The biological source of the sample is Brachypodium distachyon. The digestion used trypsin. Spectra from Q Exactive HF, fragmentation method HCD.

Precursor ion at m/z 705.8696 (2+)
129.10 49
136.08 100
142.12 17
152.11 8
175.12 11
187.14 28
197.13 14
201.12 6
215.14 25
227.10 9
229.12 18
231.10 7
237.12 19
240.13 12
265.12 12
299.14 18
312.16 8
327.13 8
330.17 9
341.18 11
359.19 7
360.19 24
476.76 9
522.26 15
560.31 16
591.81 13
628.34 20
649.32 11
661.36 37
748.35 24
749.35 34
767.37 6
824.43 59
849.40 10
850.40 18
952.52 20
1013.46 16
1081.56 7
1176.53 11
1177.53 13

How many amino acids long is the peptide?
Residue count: 12.

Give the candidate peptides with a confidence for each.
* IDTEKYTSIANR [very strong]

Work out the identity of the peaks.
136.08 (imm Y) | 175.12 (y1) | 201.12 (a2) | 229.12 (b2) | 231.10 (int. TE) | 237.12 (int. YT-CO) | 265.12 (int. YT) | 312.16 (b3-H2O) | 330.17 (b3) | 341.18 (int. TEK-H2O) | 359.19 (int. TEK) | 476.76 (y8^2) | 522.26 (int. TEKY) | 560.31 (y5) | 591.81 (y10^2) | 649.32 (y11^2) | 661.36 (y6) | 824.43 (y7) | 952.52 (y8) | 1081.56 (y9)

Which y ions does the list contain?
y1, y5, y6, y7, y8, y9, y10 and y11.

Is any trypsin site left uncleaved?
The sequence shows 1: after K5.

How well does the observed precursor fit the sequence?
The calculated value is m/z 705.8648, and the resulting error is +6.8 ppm.

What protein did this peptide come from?
Thioredoxin domain-containing protein (LOC100826016, I1HVG4), residues 113 to 124.